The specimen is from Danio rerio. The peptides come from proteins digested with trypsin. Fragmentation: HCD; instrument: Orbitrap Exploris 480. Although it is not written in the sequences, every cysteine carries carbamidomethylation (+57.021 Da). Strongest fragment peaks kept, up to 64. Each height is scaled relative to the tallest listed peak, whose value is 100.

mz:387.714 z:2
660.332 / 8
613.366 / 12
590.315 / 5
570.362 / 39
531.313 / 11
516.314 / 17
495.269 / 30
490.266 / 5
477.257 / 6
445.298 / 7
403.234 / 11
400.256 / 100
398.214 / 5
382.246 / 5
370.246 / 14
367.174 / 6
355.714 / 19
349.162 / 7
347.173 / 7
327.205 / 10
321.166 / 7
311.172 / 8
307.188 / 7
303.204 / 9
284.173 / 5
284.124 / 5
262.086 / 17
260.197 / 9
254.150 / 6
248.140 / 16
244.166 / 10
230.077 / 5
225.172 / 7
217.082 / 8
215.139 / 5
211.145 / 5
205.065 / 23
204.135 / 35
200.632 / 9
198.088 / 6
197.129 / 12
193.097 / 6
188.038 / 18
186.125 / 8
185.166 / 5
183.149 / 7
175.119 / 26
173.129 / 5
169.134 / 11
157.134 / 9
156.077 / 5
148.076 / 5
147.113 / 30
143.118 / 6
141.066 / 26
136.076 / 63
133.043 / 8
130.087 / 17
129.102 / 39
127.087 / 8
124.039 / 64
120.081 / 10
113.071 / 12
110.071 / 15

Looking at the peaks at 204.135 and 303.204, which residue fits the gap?
The gap amounts to 99.069; the matching residue is valine (V) at residue mass 99.068.

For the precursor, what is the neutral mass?
Using (m/z − 1.00728) × 2, the mass is 773.413 Da.

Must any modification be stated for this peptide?
Yes, record oxidation on M2.

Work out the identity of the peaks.
- 400.256: y4
- 129.102: y1-H2O
- 570.362: y6
- 204.135: y2
- 147.113: y1
- 141.066: b2-CH4SO
- 205.065: b2
- 355.714: p-CH4SO++
- 130.087: y1-NH3
- 262.086: b3
- 200.632: y4++
- 303.204: y3
- 186.125: y2-H2O
- 311.172: b4-CH4SO
- 254.150: PVG internal
- 198.088: b3-CH4SO
- 382.246: y4-H2O

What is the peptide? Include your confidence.
GM[+15.9949]GIPVGK (0.99)